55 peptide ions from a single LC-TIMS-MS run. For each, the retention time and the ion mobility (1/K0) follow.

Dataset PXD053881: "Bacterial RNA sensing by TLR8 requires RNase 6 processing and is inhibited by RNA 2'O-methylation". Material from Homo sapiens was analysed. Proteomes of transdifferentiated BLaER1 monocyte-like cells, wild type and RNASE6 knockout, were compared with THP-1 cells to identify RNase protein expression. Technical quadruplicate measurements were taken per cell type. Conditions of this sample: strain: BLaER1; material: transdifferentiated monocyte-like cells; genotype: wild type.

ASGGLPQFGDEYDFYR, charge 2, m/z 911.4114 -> 1/K0 1.091, RT 73.5 min
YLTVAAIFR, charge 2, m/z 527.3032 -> 1/K0 0.852, RT 74.2 min
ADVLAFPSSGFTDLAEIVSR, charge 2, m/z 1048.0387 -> 1/K0 1.222, RT 91.9 min
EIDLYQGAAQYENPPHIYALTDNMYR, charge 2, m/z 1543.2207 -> 1/K0 1.444, RT 79.2 min
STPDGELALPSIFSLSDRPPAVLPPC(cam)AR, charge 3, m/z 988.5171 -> 1/K0 1.017, RT 87.2 min
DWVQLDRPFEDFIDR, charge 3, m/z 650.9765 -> 1/K0 0.835, RT 85.9 min
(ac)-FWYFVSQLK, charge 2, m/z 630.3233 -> 1/K0 0.927, RT 95.3 min
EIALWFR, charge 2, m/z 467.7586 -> 1/K0 0.805, RT 72.6 min
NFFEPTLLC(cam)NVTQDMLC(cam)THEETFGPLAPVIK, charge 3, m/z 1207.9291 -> 1/K0 1.134, RT 93.1 min
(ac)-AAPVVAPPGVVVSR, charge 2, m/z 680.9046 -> 1/K0 0.990, RT 68.3 min
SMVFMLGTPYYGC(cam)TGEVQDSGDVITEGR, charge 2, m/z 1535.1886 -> 1/K0 1.432, RT 84.5 min
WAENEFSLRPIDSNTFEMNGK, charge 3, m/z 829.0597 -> 1/K0 0.916, RT 74.1 min
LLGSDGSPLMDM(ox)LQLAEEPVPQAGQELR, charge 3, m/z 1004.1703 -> 1/K0 1.031, RT 92.2 min
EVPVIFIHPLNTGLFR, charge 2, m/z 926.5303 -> 1/K0 1.188, RT 85.0 min
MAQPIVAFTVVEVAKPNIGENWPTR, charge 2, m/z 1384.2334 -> 1/K0 1.520, RT 84.7 min
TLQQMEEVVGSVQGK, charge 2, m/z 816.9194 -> 1/K0 1.035, RT 66.3 min
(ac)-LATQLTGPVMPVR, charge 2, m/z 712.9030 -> 1/K0 0.982, RT 70.1 min
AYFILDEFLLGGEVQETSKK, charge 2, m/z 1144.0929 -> 1/K0 1.399, RT 88.2 min
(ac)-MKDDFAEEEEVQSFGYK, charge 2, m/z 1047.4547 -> 1/K0 1.181, RT 70.3 min
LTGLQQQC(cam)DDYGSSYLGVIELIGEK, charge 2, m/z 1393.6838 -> 1/K0 1.387, RT 88.6 min
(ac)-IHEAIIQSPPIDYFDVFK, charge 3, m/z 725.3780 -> 1/K0 0.909, RT 89.7 min
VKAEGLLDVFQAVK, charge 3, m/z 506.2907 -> 1/K0 0.809, RT 75.2 min
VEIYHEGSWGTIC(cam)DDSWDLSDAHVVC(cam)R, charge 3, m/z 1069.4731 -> 1/K0 1.067, RT 73.6 min
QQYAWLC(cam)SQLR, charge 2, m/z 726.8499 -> 1/K0 0.988, RT 62.2 min
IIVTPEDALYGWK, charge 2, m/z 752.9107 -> 1/K0 1.013, RT 77.5 min
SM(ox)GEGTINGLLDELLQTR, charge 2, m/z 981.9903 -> 1/K0 1.126, RT 91.4 min
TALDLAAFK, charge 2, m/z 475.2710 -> 1/K0 0.806, RT 59.5 min
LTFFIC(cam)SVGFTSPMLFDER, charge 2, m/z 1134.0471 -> 1/K0 1.229, RT 92.9 min
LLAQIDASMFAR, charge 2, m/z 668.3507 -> 1/K0 0.960, RT 73.2 min
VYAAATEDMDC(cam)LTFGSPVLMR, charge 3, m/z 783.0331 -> 1/K0 0.987, RT 83.2 min
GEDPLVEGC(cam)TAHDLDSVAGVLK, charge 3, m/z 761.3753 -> 1/K0 0.923, RT 73.2 min
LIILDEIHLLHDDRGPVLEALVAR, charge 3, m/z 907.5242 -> 1/K0 1.057, RT 87.1 min
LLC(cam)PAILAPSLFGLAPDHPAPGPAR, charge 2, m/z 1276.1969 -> 1/K0 1.428, RT 87.4 min
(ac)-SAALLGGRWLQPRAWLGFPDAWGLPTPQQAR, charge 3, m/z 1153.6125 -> 1/K0 1.090, RT 85.8 min
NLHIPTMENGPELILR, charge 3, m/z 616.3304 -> 1/K0 0.835, RT 74.4 min
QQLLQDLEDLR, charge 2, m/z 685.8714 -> 1/K0 0.991, RT 75.4 min
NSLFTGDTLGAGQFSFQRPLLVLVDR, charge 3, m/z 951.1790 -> 1/K0 1.027, RT 89.2 min
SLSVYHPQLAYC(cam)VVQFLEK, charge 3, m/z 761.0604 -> 1/K0 0.912, RT 86.2 min
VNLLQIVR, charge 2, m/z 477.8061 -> 1/K0 0.820, RT 66.8 min
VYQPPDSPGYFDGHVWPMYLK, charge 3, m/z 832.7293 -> 1/K0 0.914, RT 79.2 min
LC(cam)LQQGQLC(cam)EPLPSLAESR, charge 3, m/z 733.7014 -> 1/K0 0.892, RT 72.3 min
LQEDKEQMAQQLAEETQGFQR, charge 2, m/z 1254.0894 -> 1/K0 1.284, RT 61.5 min
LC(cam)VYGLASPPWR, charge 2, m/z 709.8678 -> 1/K0 0.992, RT 74.8 min
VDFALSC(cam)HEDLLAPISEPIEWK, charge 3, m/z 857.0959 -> 1/K0 0.958, RT 85.7 min
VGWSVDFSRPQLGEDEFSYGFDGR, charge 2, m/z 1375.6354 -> 1/K0 1.363, RT 82.8 min
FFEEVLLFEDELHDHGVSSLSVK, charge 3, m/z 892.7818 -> 1/K0 1.065, RT 87.3 min
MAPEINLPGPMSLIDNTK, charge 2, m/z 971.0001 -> 1/K0 1.146, RT 85.5 min
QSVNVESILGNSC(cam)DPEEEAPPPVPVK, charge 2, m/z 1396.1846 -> 1/K0 1.409, RT 75.4 min
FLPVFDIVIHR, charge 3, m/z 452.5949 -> 1/K0 0.774, RT 83.9 min
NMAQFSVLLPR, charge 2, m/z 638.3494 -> 1/K0 0.937, RT 74.3 min
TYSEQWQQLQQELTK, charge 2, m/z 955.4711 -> 1/K0 1.142, RT 74.1 min
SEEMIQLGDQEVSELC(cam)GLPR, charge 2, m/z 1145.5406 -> 1/K0 1.232, RT 80.5 min
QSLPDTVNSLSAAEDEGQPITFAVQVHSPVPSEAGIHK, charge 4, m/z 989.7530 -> 1/K0 1.084, RT 77.4 min
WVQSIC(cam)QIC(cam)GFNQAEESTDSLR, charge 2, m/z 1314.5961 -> 1/K0 1.309, RT 73.9 min
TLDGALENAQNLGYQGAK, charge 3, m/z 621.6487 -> 1/K0 0.897, RT 74.7 min